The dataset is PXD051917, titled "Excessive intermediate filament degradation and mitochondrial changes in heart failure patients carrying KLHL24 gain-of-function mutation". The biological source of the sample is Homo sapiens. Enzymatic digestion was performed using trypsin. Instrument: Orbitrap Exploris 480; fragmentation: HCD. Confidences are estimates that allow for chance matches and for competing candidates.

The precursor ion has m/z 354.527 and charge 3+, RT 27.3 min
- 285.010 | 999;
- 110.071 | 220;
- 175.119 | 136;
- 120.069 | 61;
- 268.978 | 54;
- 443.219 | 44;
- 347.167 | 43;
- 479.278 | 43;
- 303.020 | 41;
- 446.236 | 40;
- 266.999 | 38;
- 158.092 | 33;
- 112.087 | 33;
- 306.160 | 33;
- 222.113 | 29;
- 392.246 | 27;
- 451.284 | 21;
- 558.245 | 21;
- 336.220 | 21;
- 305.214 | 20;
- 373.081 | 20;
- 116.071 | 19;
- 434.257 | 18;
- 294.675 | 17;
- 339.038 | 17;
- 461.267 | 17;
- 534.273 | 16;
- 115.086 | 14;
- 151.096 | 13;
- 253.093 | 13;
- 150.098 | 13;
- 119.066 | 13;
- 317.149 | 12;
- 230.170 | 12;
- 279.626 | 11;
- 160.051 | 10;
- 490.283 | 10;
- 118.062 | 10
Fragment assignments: 175.119 [y1 +R]; 347.167 [y3 +GD]; 446.236 [y4 +V]; 392.246 [b1 +[+304.2071]-S]; 479.278 [b2 +S]; 158.092 [y1-NH3]; 461.267 [b2-H2O]; 451.284 [a2]; 110.071 [imm. H]; 112.087 [imm. R-NH3]; 305.214 [cleaved tag]
Candidates:
  [+304.2071]-SSHVGDR, probability 0.99
Molecular formula: C37[13C]7H73N13[15N]2O15 | Monoisotopic mass: 1060.5586 Da | Share of listed intensity explained: 29% | Taxon: Homo sapiens